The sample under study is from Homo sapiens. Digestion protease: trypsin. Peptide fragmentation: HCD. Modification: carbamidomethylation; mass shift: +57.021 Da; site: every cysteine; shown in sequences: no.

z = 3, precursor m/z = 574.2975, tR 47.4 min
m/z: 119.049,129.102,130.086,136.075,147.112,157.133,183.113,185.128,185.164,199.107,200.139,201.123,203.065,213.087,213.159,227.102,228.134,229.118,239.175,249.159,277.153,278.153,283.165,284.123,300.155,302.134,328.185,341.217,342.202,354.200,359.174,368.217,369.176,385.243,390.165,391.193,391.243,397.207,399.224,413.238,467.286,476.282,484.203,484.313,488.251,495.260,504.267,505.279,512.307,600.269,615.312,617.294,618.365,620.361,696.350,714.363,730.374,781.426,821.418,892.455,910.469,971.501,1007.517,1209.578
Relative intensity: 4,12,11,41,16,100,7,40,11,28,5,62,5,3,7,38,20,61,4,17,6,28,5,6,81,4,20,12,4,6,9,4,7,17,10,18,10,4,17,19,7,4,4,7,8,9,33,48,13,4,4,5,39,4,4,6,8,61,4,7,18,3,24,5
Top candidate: ALDLVSDPEYINLMK - near certain, 99%
Mods: none
Chemical formula: C77H125N17O25S
Calculated monoisotopic mass: 1719.8753 Da
Error: -2.7 ppm
Share of listed intensity explained: 89%
Backbone bonds with an ion: 11 of 14
Protein match: Ubiquitin carboxyl-terminal hydrolase MINDY-3 (MINDY3, Q9H8M7)
Protein's organism: Homo sapiens
Observed mass: 1719.871 Da
Order not shown by the fragments: A1-L2, S6-D7, N12-L13
Peak labels:
147.11 y1
278.15 y2
505.28 y4
618.37 y5
781.43 y6
910.47 y7
1007.52 y8
504.27 y8^2+
1209.58 y10
185.13 b2
300.16 b3
413.24 b4
512.31 b5
714.36 b7
129.10 y1-H2O
130.09 y1-NH3
488.25 y4-NH3
892.46 y7-H2O
495.26 y8-H2O^2+
696.35 b7-H2O
157.13 a2
385.24 a4
484.31 a5
185.16 internal-LV-CO
199.11 internal-PE-CO
200.14 internal-IN-CO
201.12 internal-LD-CO
203.07 internal-SD
213.09 internal-DP
213.16 internal-LV
227.10 internal-PE
228.13 internal-IN
229.12 internal-LD
249.16 internal-YI-CO
277.15 internal-YI
284.12 internal-VSD-H2O
302.13 internal-VSD
328.19 internal-DLV
341.22 internal-INL
342.20 internal-LDL
359.17 internal-NLM
390.17 internal-PEY
617.29 internal-PEYIN
730.37 internal-PEYINL
136.08 immonium Y